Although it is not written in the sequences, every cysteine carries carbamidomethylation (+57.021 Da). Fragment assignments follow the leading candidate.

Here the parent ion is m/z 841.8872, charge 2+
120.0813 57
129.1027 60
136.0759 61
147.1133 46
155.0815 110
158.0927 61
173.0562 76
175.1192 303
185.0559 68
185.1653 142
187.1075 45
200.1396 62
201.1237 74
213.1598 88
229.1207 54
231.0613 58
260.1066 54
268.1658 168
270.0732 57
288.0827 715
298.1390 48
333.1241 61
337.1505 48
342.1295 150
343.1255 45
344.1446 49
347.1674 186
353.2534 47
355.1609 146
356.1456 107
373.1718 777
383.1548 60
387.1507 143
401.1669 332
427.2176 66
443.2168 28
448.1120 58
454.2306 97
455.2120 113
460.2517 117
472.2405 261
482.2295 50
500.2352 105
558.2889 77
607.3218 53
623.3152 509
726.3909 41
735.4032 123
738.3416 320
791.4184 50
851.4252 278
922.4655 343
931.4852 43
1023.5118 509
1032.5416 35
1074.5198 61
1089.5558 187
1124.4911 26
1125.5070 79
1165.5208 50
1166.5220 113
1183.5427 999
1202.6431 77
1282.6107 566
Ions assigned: 136.0759 (imm(Y)), 158.0927 (y1-NH3), 173.0562 (b2), 175.1192 (y1), 185.1653 (int. IV-CO), 201.1237 (int. DI-CO), 213.1598 (int. IV), 229.1207 (int. DI), 231.0613 (int. N[Deamidated]D), 260.1066 (int. VC), 270.0732 (b3-H2O), 288.0827 (b3), 333.1241 (int. CTA), 344.1446 (int. N[Deamidated]DI), 347.1674 (y3), 373.1718 (a4), 383.1548 (b4-H2O), 401.1669 (b4), 443.2168 (int. N[Deamidated]DIV), 460.2517 (y4), 472.2405 (a5), 482.2295 (b5-H2O), 500.2352 (b5), 623.3152 (y5), 738.3416 (y6), 851.4252 (y7), 922.4655 (y8), 1023.5118 (y9), 1165.5208 (y10-H2O), 1166.5220 (y10-NH3), 1183.5427 (y10), 1282.6107 (y11)
Candidate sequences:
  GN[Deamidated]DIVCTAIDYLGDR (very strong)
Chemical formula: C70H111N19O27S; Theoretical neutral mass: 1681.7618 Da; Intensity explained: 75%; Protein match: Mandelate racemase/muconate lactonizing enzyme C-terminal domain-containing protein (BJF96_g3014, A0A2J8F7A9); Location: 60-74; Measured neutral mass: 1681.760 Da; Stretches of unproven order: G1-N2, G13-D14

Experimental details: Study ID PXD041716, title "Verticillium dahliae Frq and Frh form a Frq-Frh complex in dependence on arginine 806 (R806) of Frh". Taxonomy: Verticillium dahliae JR2. Sample conditions: strain: JR2; material: mycelium; medium: simulated xylem medium (liquid); time: 2 days. Proteins were subjected to digestion with trypsin. Precursors were fragmented using HCD; instrument: Q Exactive HF.